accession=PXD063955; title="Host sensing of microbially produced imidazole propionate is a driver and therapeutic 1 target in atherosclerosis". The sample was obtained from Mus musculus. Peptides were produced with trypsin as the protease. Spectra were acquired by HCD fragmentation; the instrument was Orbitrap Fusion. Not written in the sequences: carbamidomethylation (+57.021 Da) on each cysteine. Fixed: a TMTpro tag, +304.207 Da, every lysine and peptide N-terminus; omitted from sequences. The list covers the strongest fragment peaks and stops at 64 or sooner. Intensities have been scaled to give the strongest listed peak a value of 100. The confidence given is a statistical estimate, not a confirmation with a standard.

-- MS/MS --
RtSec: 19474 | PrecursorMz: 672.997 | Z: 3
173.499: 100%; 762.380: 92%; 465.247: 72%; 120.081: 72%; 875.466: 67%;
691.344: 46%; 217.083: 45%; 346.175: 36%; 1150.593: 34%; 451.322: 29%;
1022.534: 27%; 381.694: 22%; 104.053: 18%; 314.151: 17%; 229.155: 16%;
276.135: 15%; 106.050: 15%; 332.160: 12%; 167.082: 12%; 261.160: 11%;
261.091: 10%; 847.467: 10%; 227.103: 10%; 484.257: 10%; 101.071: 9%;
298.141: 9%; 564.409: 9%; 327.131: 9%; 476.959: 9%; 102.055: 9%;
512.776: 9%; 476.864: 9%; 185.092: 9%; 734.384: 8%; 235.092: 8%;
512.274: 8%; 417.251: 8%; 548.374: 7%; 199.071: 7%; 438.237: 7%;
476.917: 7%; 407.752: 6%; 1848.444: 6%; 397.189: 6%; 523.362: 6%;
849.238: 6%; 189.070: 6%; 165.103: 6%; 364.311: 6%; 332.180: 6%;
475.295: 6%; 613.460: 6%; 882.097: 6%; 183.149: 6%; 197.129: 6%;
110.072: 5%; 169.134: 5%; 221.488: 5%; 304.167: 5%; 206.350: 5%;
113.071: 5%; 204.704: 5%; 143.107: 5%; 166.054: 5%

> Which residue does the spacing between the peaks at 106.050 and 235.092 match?
Here the gap is 129.042, a match for glutamate (E) with its residue mass of 129.043.

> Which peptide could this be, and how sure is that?
#1 CPEALFQPSFLGMES: near certain

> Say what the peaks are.
y1+	106.050
y2+	235.092
b1+	465.247
b3+	691.344
b4+	762.380
b5+	875.466
b6+	1022.534
b7+	1150.593
y2-H2O+	217.083
a4+	734.384
a5+	847.467
int. PS-H2O	167.082
int. PS	185.092
int. GM	189.070
int. PE	227.103
int. ME	261.091
int. LF	261.160
int. FQ	276.135
int. PEA	298.141
int. PSF-H2O	314.151
int. PSF	332.160
Imm-Q	101.071
Imm-E	102.055
Imm-M	104.053
Imm-F	120.081